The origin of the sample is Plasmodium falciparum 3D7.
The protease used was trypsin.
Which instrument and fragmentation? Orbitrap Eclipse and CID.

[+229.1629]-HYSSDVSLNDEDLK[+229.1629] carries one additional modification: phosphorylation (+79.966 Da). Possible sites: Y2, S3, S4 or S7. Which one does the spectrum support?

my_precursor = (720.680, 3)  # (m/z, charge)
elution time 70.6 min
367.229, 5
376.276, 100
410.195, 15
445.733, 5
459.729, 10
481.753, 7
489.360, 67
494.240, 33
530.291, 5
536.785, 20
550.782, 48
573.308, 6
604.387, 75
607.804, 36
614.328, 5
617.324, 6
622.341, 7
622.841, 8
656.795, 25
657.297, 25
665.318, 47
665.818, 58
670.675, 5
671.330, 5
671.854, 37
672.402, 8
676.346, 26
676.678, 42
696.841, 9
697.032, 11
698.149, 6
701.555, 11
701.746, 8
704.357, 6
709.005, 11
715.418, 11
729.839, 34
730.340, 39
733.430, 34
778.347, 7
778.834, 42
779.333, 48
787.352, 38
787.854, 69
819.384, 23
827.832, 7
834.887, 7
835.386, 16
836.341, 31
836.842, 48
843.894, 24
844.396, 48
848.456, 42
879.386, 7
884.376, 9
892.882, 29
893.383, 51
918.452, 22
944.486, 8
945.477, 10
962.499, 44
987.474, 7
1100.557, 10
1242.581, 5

The site that agrees with b5^2+ at 410.195, b5 at 819.384 and b6 at 918.452 is S7 and not S4. Putting the modification on S7 matches b5^2+ at 410.195, b5 at 819.384 and b6 at 918.452; putting it on S3 does not. Take b5^2+ at 410.195, b5 at 819.384 and b6 at 918.452: this evidence fits S7 and not Y2. The location is S7: [+229.1629]-HYSSDVS[+79.9663]LNDEDLK[+229.1629].

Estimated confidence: high
Annotation: y1 (376.276), y3 (604.387), b12-H3PO4^2+ isotope (787.854), y2 (489.360), b10-H3PO4^2+ isotope (665.818), b13^2+ isotope (893.383), b8-H3PO4^2+ (550.782), b11^2+ isotope (779.333), b13-H3PO4^2+ isotope (844.396), b12^2+ isotope (836.842), b10-H3PO4^2+ (665.318), y6 (962.499), y5 (848.456), b11^2+ (778.834), b11-H3PO4^2+ isotope (730.340), b12-H3PO4^2+ (787.352), b9-H3PO4^2+ (607.804), b11-H3PO4^2+ (729.839), y4 (733.430), b7-H3PO4^2+ (494.240), b12^2+ (836.341), b13^2+ (892.882), b9^2+ isotope (657.297), b9^2+ (656.795), b13-H3PO4^2+ (843.894), b5 (819.384), b6 (918.452), b5^2+ (410.195), y4-H2O (715.418), b6^2+ (459.729), y6-NH3 (945.477), b8-H3PO4 (1100.557), b13-NH3^2+ (884.376), y9-H3PO4^2+ isotope (622.841), y6-H2O (944.486), b7-H3PO4 (987.474), y9-H3PO4^2+ (622.341), b12-NH3^2+ (827.832), y6^2+ (481.753), b4 (704.357), b3 (617.324), y9^2+ (671.330), y8 (1242.581), b2 (530.291), b1 (367.229)